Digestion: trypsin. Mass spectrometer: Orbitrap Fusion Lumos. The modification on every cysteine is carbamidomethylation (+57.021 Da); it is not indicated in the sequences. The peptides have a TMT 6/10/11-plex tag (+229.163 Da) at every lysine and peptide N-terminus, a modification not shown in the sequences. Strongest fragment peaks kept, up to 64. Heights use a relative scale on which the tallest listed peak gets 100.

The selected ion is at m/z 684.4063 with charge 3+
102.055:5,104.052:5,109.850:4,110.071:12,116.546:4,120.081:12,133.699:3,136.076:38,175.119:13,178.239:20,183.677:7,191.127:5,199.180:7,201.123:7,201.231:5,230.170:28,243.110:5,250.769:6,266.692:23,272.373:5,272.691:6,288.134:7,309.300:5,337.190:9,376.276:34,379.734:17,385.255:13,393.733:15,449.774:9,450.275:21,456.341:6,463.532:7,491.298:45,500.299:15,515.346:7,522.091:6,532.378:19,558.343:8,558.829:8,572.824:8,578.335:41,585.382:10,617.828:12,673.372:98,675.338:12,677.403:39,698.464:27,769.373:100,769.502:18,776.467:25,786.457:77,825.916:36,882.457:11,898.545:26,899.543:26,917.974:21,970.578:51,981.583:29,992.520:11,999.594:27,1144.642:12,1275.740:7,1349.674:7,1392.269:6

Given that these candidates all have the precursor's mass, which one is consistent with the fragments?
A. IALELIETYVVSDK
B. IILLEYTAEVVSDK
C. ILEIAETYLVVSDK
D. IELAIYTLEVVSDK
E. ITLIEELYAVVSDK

C - ILEIAETYLVVSDK. The b and y ions that match come to 7 for A, 7 for B, 12 for C, 8 for D and 6 for E.

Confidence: 99%
Fragment ions:
| m/z | ion |
|---|---|
| 376.276 | y_1 +K |
| 491.298 | y_2 +D |
| 578.335 | y_3 +S |
| 677.403 | y_4 +V |
| 776.467 | y_5 +V |
| 456.341 | b_2 +IL |
| 585.382 | b_3 +E |
| 698.464 | b_4 +I |
| 769.502 | b_5 +A |
| 898.545 | b_6 +E |
| 999.594 | b_7 +T |
| 1275.740 | b_9 +YL |
| 379.734 | y_5-H2O^2+ |
| 981.583 | b_7-H2O |
| 1144.642 | b_8-H2O |
| 102.055 | immonium E |
| 136.076 | immonium Y |
| 230.170 | cleaved tag |
| 899.543 | b_6 isotope |